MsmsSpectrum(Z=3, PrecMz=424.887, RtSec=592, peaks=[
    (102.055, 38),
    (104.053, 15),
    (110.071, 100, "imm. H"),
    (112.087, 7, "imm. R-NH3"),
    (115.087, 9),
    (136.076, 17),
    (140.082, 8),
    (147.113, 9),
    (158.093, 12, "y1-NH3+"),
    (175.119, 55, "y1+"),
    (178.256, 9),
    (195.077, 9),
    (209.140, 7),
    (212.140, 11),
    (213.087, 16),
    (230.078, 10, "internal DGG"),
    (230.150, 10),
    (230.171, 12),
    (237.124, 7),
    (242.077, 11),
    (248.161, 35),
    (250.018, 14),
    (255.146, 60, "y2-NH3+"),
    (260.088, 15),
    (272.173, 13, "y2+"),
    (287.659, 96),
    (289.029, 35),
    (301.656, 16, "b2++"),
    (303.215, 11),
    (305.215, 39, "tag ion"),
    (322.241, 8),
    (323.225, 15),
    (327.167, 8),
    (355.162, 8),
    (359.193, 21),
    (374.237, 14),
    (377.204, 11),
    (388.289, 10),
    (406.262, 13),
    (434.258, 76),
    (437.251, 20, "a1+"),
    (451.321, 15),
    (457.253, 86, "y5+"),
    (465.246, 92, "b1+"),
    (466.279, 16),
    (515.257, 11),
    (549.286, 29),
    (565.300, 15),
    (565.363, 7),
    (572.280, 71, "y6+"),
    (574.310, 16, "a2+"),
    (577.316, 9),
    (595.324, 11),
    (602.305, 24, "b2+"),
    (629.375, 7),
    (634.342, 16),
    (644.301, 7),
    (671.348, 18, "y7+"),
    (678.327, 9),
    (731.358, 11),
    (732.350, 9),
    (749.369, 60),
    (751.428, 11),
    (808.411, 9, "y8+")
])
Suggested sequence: [+304.2071]-C[+57.0215]HVDGGAPR
ID confidence: very high
Modifications: a TMTpro tag on the N-terminus and carbamidomethylation on C1
Chemical formula: C46[13C]7H86N16[15N]2O16S
Explained intensity: 44%
Backbone bonds with an ion: 6 of 8
Precursor neutral mass: 1271.639 Da
Residues the ladder does not order: G5-A7

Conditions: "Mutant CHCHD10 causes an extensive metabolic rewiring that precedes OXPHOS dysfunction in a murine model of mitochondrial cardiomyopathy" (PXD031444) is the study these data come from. Derived from Mus musculus. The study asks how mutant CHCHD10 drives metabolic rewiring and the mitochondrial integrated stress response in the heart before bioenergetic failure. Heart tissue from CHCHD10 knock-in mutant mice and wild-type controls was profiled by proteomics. Sample details: material: heart. Digestion enzyme: trypsin. Fragmentation: HCD; instrument: Orbitrap Fusion Lumos.